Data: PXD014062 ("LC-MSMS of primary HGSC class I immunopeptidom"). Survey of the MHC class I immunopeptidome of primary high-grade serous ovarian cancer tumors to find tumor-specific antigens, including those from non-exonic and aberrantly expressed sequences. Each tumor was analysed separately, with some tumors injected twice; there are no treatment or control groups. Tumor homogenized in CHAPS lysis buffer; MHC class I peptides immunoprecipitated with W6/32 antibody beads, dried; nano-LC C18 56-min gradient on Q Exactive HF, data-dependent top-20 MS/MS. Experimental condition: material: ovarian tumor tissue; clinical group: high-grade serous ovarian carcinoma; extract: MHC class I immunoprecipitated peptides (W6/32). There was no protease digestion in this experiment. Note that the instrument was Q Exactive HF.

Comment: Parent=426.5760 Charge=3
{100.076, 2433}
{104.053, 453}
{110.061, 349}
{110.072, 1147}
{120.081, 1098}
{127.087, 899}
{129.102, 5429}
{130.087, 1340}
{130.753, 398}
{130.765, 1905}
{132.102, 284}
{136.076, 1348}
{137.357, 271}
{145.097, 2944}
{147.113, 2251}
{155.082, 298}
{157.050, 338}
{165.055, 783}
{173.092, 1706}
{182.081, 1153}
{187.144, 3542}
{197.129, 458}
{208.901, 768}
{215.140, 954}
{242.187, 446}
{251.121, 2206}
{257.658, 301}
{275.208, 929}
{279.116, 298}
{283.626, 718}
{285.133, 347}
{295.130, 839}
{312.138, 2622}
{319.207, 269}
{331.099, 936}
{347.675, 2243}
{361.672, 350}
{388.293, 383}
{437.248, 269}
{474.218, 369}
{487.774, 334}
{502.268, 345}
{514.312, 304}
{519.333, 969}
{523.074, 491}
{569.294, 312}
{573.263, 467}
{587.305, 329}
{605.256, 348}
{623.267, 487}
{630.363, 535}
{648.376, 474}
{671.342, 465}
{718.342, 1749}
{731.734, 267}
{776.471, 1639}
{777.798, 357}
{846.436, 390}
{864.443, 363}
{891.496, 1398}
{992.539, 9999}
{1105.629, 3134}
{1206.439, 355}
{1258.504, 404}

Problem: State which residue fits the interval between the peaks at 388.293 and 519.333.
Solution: Spacing 131.040 -> methionine (M), residue mass 131.040.

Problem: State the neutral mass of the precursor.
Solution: It is 1276.706 Da, since (m/z − 1.00728) × 3 gives that value.

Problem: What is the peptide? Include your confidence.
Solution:
#1 ATITDKEMLKK, probability 99%

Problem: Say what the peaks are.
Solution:
imm. M: 104.053
y1-H2O: 129.102
y1-NH3: 130.087
a2: 145.097
y1: 147.113
b2-H2O: 155.082
b2: 173.092
internal-TI-CO: 187.144
internal-TI-H2O: 197.129
internal-TI: 215.140
internal-LK: 242.187
y2: 275.208
y3: 388.293
y7-H2O²⁺: 437.248
internal-TDKE: 474.218
y8-H2O²⁺: 487.774
internal-KEML: 502.268
y4: 519.333
y5-H2O: 630.363
y5: 648.376
y6: 776.471
y7: 891.496
y8: 992.539
y9: 1105.629

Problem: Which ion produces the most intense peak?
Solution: What appears at m/z 992.539 is y8, namely the last 8 residues (TDKEMLKK), charge 1+.

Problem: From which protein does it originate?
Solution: Ankyrin repeat domain-containing protein 17 (ANKRD17, O75179), residues 1423 to 1433.

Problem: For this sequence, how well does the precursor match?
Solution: The m/z should be 426.5760 in theory, so the error is +0.1 ppm.

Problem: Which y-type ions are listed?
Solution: y1, y2, y3, y4, y5, y6, y7, y8 and y9.